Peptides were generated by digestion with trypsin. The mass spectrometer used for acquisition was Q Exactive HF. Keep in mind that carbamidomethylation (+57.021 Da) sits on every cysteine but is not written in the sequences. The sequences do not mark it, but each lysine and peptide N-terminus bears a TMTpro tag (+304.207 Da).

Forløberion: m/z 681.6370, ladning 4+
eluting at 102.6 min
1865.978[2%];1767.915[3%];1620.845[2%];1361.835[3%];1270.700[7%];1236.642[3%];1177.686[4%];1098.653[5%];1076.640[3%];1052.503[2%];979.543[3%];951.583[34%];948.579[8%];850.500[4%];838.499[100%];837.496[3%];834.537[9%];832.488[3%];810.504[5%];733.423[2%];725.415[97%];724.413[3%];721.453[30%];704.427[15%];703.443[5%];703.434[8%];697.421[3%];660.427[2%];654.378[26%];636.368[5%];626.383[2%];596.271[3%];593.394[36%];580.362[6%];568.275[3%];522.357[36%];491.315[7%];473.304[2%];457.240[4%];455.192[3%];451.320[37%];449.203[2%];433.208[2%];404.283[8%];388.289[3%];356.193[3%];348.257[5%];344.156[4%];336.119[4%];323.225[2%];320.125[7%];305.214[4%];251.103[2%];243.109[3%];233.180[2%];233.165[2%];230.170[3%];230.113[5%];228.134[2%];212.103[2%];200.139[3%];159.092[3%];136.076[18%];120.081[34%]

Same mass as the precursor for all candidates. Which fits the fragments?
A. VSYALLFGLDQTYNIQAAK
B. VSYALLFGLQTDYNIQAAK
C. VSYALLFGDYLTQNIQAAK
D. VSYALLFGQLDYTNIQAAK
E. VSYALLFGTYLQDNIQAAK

Best fit: C

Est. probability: 99%
Peaks accounted for:
m/z 451.320: y1
m/z 522.357: y2
m/z 593.394: y3
m/z 721.453: y4
m/z 834.537: y5
m/z 948.579: y6
m/z 1076.640: y7
m/z 1177.686: y8
m/z 404.283: b1
m/z 491.315: b2
m/z 654.378: b3
m/z 725.415: b4
m/z 838.499: b5
m/z 951.583: b6
m/z 1098.653: b7
m/z 1270.700: b9
m/z 703.443: y4-H2O
m/z 704.427: y4-NH3
m/z 473.304: b2-H2O
m/z 636.368: b3-H2O
m/z 626.383: a3
m/z 697.421: a4
m/z 810.504: a5
m/z 200.139: int NI-CO
m/z 212.103: int TQ-H2O
m/z 228.134: int NI
m/z 230.113: int TQ
m/z 243.109: int QN
m/z 251.103: int SY
m/z 320.125: int FGD
m/z 336.119: int GDY
m/z 344.156: int TQN
m/z 356.193: int QNI
m/z 433.208: int LFGD
m/z 449.203: int GDYL
m/z 457.240: int LTQN
m/z 120.081: imm. F
m/z 136.076: imm. Y
m/z 305.214: cleaved tag